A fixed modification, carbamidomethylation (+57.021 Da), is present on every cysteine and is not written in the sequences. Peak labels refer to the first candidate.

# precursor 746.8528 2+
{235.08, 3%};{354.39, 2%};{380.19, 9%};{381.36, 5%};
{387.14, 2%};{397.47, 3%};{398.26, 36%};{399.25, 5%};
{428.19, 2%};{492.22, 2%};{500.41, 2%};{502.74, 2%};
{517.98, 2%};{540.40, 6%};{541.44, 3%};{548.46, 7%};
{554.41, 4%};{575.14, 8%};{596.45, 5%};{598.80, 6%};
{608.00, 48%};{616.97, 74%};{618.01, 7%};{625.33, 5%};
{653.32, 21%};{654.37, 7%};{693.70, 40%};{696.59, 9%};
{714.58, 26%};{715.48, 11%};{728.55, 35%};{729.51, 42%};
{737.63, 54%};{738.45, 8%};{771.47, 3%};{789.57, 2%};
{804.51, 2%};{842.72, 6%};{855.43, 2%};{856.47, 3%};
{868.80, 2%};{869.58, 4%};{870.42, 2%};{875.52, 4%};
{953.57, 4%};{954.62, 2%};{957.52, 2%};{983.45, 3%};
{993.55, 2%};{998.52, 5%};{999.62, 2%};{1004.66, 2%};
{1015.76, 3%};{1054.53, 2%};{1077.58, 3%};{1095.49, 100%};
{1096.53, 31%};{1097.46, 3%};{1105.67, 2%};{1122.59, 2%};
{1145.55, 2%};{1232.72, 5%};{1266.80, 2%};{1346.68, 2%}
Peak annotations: 380.19 is b3-H2O, 398.26 is b3, 399.25 is b3 M+1, 540.40 is y4, 541.44 is y4 M+1, 548.46 is y9++, 596.45 is a5, 608.00 is y10-H2O++, 616.97 is y10++, 737.63 is p-H2O++, 869.58 is y7, 870.42 is y7 M+1, 953.57 is b8, 954.62 is b8 M+1, 998.52 is y8, 999.62 is y8 M+1, 1054.53 is b9, 1077.58 is y9-H2O, 1095.49 is y9, 1096.53 is y9 M+1, 1232.72 is y10, 1346.68 is b11
Peptide candidates: {"FLHPEVTETM[Dioxidation]EK": 0.90}
Modifications: dioxidation on M10; Theoretical neutral mass: 1491.6915 Da; Intensity explained: 58%; Bond coverage: 7 of 11; Species: Homo sapiens

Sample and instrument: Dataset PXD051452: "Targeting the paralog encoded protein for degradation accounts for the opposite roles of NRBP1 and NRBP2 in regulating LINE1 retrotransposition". Sample species: Homo sapiens. The sample: strain: MCF-7; material: cells; extract: immunoprecipitate, in-gel trypsin digest. Protease for the digest: trypsin. Expect fragment mass errors of up to 0.5 m/z.